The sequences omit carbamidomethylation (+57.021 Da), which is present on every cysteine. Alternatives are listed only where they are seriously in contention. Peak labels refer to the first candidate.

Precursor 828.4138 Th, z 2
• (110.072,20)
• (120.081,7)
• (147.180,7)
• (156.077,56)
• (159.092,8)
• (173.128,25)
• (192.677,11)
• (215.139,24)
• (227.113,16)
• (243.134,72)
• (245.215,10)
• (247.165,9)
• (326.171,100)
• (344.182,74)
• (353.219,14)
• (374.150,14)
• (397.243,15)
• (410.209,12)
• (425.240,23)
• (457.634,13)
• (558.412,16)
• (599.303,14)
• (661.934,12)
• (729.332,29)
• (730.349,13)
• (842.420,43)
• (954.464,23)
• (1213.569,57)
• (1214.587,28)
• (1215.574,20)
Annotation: {"156.077": "y1 +H", "227.113": "y2 +A", "374.150": "y3 +M[Oxidation]", "729.332": "y6 +NLQ", "842.420": "y7 +L", "1213.569": "y10 +GWQ", "243.134": "b2 +LE", "344.182": "b3 +T", "326.171": "b3-H2O", "425.240": "b4-H2O", "215.139": "a2", "110.072": "Imm-H", "159.092": "Imm-W"}
Putative IDs:
#1 LETVGWQLNLQM[Oxidation]AH (99%)
Modified residues: oxidation on M12 | Elemental formula: C73H114N20O22S | Mass error: -0.4 ppm | Backbone bonds with an ion: 8 of 13 | Organism: Homo sapiens | Neutral mass: 1654.813 Da

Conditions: Source species: Homo sapiens. Fragmentation | HCD.